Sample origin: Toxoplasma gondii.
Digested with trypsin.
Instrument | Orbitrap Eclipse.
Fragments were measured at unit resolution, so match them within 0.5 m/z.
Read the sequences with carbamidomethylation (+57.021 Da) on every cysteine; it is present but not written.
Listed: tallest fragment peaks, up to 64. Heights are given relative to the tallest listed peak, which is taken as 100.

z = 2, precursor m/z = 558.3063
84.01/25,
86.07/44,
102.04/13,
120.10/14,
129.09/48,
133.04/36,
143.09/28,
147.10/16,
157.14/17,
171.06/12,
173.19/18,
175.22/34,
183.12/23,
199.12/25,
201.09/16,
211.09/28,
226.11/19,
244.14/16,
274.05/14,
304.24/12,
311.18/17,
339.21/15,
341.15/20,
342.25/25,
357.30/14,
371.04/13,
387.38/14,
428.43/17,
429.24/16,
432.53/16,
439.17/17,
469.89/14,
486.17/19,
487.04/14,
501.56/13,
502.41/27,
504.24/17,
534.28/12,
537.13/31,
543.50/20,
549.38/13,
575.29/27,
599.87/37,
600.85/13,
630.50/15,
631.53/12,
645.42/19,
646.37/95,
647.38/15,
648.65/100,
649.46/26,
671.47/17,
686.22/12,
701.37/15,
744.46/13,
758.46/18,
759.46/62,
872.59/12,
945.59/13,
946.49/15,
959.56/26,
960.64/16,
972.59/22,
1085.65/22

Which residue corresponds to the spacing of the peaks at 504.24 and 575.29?
The distance between the peaks is 71.05, which fits the residue mass of alanine (A), 71.04.

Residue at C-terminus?
Arginine, written R.

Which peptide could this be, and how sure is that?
{"GVSLLAAAEER": "99%"}

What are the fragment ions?
y1+ = 175.22, y2+ = 304.24, y4+ = 504.24, y5+ = 575.29, y6+ = 646.37, y7+ = 759.46, y8+ = 872.59, y9+ = 959.56, b2+ = 157.14, b3+ = 244.14, b4+ = 357.30, b3-H2O+ = 226.11, b4-H2O+ = 339.21, a2+ = 129.09, precursor-H2O++ = 549.38, imm(L/I) = 86.07, y6+ isotope = 647.38, y9+ isotope = 960.64

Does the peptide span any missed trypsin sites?
No.